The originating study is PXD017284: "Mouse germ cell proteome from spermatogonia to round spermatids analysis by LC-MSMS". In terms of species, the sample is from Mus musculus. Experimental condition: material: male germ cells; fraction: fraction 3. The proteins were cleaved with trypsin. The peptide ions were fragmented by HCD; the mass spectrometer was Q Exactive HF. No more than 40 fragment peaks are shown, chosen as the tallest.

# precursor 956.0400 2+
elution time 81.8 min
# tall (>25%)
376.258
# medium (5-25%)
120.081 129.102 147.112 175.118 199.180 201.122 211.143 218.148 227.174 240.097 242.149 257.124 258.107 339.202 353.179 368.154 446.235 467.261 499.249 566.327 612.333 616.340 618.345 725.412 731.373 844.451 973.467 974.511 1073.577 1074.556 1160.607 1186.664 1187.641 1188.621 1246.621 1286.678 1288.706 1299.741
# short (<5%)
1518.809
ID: IIEQQLLVDQLSAELAK
Confidence in the match: firm
Molecular formula: C85H147N21O28
Monoisotopic mass: 1910.0724 Da
Precursor error: -3.7 ppm
Bonds covered: 8 of 16
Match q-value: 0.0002
From protein: Kinesin-like protein KIF27 (Kif27, Q7M6Z4)
Species: Mus musculus
Order not shown by the fragments: E3-Q5, D9-L11, S12-L15
Fragment assignments: 147.112 y_1, 218.148 y_2, 618.345 y_6, 974.511 y_9, 1073.577 y_10, 1186.664 y_11, 1299.741 y_12, 227.174 b_2, 612.333 b_5, 725.412 b_6, 129.102 y_1-H2O, 201.122 y_2-NH3, 199.180 a_2, 499.249 IEQQ internal